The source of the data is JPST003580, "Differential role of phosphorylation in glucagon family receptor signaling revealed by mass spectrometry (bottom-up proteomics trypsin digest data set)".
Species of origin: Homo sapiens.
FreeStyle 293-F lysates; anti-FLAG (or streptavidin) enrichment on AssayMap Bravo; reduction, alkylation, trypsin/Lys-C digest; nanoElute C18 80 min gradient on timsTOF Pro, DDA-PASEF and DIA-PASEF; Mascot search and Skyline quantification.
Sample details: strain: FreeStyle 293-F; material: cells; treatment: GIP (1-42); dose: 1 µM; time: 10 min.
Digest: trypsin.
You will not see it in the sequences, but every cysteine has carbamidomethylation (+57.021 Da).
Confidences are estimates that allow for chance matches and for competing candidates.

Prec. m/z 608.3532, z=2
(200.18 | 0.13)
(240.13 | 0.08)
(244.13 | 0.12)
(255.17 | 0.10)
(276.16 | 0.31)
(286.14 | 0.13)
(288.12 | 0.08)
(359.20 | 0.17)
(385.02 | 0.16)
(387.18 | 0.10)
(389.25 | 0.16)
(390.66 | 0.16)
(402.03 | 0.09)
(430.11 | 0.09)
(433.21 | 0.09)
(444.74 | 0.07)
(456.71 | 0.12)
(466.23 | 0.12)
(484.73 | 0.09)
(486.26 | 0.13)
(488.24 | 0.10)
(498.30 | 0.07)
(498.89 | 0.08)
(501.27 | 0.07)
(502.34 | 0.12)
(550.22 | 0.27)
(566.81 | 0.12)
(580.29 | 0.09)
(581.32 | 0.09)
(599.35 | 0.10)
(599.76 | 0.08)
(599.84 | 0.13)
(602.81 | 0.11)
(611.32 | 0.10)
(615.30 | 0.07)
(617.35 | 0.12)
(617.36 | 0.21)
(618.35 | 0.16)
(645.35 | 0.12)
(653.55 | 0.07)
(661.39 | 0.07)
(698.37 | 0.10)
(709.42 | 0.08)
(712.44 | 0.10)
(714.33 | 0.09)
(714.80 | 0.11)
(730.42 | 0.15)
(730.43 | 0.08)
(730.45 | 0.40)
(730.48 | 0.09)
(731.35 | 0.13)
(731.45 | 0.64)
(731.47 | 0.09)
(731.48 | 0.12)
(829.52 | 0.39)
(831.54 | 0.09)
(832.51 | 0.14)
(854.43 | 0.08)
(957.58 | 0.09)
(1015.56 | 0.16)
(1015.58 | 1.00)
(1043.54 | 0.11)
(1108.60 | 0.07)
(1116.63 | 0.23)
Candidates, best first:
#1 VTGEVLDILTR - confident
Monoisotopic mass: 1214.6871 Da; Precursor mass error: +3.9 ppm; Explained intensity: 36%; Protein: Flotillin-1 (FLOT1, O75955); Protein positions: 393-403; Organism: Homo sapiens
Annotation: 389.25 y(3) | 502.34 y(4) | 617.36 y(5) | 730.45 y(6) | 829.52 y(7) | 1015.58 y(9) | 1116.63 y(10) | 387.18 b(4) | 486.26 b(5) | 599.35 b(6) | 712.44 y(6)-H2O | 240.13 b(3)-H2O | 599.84 parent-NH3 2+ | 286.14 int GEV | 288.12 int TGE